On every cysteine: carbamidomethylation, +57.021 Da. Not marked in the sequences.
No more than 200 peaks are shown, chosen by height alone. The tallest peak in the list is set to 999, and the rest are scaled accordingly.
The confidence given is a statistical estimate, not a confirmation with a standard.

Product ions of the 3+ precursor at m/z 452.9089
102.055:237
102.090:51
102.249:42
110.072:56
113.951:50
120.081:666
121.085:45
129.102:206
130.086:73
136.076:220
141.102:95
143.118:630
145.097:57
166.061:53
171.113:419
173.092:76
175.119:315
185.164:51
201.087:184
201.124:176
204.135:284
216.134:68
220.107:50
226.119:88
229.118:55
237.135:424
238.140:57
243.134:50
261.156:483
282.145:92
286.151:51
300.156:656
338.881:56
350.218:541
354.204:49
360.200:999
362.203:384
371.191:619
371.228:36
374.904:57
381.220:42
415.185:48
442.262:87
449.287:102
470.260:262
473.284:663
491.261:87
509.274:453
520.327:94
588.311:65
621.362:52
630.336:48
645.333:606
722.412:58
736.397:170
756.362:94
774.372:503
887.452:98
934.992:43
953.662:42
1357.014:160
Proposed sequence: AVEAVIEGDLGQR
Est. probability: 99%
Competing matches: n/a
Modified residues: none | Chemical formula: C57H97N17O21 | Theoretical neutral mass: 1355.7045 Da | Error: +0.3 ppm | Bonds covered: 10 of 12 | Order not shown by the fragments: A1-V2, G11-Q12
What each peak is: 102.055 imm. E | 143.118 a2+ | 171.113 b2+ | 173.092 int EA-CO | 175.119 y1+ | 201.087 int EA | 201.124 int VE-CO | 229.118 int VE | 243.134 int IE | 282.145 b3-H2O+ | 286.151 y2-NH3+ | 300.156 b3+ | 360.200 y3+ | 371.191 b4+ | 415.185 int IEGD | 470.260 b5+ | 473.284 y4+ | 588.311 y5+ | 645.333 y6+ | 756.362 y7-H2O+ | 774.372 y7+ | 887.452 y8+

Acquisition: The sample was sourced from Verticillium dahliae JR2. Conditions of this sample: strain: JR2; material: mycelium; medium: potato dextrose medium; time: 72 h growth; extract: GFP-Trap affinity pull-down. Digestion of the proteins employed trypsin. The spectra were recorded on Q Exactive HF. Processing: isotope clusters collapsed and converted to charge 1; other peaks left as measured.